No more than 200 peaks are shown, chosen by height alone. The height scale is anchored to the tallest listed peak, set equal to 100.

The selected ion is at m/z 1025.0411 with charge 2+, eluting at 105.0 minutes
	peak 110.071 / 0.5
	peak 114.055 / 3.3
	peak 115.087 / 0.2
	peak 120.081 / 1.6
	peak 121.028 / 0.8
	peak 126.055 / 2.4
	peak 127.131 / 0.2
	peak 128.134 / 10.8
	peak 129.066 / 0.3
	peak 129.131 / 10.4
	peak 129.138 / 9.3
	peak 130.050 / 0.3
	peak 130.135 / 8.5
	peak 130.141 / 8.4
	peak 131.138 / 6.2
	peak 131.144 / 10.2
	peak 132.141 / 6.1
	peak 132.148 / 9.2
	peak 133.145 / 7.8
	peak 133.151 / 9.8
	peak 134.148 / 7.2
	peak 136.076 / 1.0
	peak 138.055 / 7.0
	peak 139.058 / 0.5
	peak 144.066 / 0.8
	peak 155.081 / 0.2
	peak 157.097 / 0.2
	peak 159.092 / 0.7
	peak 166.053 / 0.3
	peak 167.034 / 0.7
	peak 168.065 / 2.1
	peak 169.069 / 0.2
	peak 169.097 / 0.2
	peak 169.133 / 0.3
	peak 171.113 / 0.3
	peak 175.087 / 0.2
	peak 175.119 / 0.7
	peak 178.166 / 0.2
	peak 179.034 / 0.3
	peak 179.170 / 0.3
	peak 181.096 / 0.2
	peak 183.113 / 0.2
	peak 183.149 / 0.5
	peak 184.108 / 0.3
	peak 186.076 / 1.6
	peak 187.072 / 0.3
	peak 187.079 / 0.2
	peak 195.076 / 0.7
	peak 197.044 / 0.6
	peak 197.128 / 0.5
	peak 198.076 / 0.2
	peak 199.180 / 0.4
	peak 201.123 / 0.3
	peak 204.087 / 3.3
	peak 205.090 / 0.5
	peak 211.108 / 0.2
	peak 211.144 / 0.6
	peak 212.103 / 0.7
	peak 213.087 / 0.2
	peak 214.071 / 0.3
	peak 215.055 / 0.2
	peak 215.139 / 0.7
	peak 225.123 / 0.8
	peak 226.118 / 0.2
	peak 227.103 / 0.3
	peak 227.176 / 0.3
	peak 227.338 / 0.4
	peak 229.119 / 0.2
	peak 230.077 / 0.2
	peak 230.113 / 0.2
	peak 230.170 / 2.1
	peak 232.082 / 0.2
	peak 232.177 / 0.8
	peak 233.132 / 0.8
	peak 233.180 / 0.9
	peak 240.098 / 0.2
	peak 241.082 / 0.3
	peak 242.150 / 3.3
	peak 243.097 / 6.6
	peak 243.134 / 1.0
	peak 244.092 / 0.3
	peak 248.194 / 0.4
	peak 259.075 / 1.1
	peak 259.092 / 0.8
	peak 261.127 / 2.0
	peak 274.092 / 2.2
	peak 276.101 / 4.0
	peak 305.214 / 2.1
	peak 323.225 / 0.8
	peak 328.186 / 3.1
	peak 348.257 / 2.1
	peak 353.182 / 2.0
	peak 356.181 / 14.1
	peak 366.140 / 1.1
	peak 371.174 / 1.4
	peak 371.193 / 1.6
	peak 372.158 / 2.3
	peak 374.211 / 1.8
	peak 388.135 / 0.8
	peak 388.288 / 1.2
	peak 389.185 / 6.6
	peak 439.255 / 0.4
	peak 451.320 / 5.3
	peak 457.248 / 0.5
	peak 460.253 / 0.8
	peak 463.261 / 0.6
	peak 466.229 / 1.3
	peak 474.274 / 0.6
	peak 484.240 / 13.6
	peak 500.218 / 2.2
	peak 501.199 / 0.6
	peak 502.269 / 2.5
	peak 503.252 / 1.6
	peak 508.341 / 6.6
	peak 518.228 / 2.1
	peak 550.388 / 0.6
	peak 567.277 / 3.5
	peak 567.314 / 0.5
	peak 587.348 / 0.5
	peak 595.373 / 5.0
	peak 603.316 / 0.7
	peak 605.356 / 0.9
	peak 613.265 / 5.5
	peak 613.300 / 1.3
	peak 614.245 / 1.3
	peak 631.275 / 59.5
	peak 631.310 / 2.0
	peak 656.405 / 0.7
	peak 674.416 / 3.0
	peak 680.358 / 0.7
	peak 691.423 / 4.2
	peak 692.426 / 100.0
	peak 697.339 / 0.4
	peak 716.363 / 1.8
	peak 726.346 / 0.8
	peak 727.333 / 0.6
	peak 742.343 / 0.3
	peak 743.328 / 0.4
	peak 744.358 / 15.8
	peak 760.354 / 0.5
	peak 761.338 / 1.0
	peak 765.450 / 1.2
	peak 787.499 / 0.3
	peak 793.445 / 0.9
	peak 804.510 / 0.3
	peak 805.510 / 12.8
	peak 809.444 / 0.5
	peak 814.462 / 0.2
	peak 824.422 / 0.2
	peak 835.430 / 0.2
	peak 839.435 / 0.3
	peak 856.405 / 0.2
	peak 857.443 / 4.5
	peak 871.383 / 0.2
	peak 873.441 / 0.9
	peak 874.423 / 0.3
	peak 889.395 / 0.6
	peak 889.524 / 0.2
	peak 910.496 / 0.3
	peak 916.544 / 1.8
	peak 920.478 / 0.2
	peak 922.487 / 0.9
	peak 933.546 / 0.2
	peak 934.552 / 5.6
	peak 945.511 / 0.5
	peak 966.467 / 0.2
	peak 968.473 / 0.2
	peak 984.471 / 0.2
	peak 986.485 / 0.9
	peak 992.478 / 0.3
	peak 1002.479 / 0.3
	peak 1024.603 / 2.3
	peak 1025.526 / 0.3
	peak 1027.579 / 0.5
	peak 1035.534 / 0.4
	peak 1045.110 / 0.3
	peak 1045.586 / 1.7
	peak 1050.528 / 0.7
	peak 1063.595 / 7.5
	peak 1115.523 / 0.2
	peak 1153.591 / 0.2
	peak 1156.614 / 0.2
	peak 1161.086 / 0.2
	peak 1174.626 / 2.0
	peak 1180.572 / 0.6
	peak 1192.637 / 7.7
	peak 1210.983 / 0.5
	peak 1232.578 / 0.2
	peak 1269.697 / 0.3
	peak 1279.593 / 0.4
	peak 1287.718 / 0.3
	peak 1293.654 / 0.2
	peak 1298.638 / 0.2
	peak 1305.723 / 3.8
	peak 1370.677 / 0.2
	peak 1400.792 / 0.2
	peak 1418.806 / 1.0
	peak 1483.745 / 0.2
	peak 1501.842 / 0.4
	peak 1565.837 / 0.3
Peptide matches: {"(ac)-AELQM(ox)LLEEEIPSGK(tmtpro)": 0.99}
Modifications: acetylation on the N-terminus, oxidation on M5 and a TMTpro tag on K15; Molecular formula: C83[13C]7H150N18[15N]2O31S; Calculated mass: 2048.0672 Da; Mass error: +0.2 ppm; Intensity explained: 84%; Source protein: Abl interactor 1 (Abi1, Q9QZM5); Taxon: Rattus norvegicus; Order not shown by the fragments: none
Fragment annotation:
y1 +K(tmtpro): 451.320
y2 +G: 508.341
y3 +S: 595.373
y4 +P: 692.426
y5 +I: 805.510
y6 +E: 934.552
y7 +E: 1063.595
y8 +E: 1192.637
y9 +L: 1305.723
y10 +L: 1418.806
y11 +M(ox): 1565.837
b1 +(ac)-A: 114.055
b2 +E: 243.097
b3 +L: 356.181
b4 +Q: 484.240
b5 +M(ox): 631.275
b6 +L: 744.358
b7 +L: 857.443
b8 +E: 986.485
b9 +E: 1115.523
y4-18: 674.416
y5-18: 787.499
y6-18: 916.544
y7-18: 1045.586
y8-18: 1174.626
y9-18: 1287.718
y10-18: 1400.792
y11-64: 1501.842
b4-18: 466.229
b5-64: 567.277
b5-18: 613.265
b5-17: 614.245
b6-64: 680.358
b6-18: 726.346
b6-17: 727.333
b7-64: 793.445
b7-18: 839.435
b8-64: 922.487
b8-18: 968.473
b10-64: 1180.572
b11-64: 1293.654
a3: 328.186
a6: 716.363
IP-28 internal: 183.149
LL-28 internal: 199.180
IP internal: 211.144
EL-28 internal: 215.139
EL-18 internal: 225.123
LL internal: 227.176
M(ox)L-28 internal: 233.132
EE-18 internal: 241.082
LQ internal: 242.150
EL internal: 243.134
EE internal: 259.092
M(ox)L internal: 261.127
QM(ox) internal: 276.101
ELQ-18 internal: 353.182
ELQ internal: 371.193
M(ox)LL internal: 374.211
EEE internal: 388.135
LQM(ox) internal: 389.185
LQM(ox)L internal: 502.269
M(ox)LLE internal: 503.252
ELQM(ox) internal: 518.228
intact tag: 305.214
reporter ion: 127.131
reporter ion: 128.134
reporter ion: 129.131
reporter ion: 129.138
reporter ion: 130.135
reporter ion: 130.141
reporter ion: 131.138
reporter ion: 131.144
reporter ion: 132.141
reporter ion: 132.148
reporter ion: 133.145
reporter ion: 133.151
reporter ion: 134.148

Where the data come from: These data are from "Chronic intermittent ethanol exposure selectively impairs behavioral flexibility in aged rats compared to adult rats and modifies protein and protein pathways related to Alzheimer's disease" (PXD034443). Organism of origin: Rattus norvegicus. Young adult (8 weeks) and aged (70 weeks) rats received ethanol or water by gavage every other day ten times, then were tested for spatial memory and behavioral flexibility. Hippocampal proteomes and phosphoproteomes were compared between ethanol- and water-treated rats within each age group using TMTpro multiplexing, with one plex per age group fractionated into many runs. Sample details: material: hippocampus; time: aged (70 weeks old at start); tmt mix: ethanol gavage and water gavage rats; fraction: 12. The proteins were cleaved with trypsin. MS instrument: Q Exactive HF.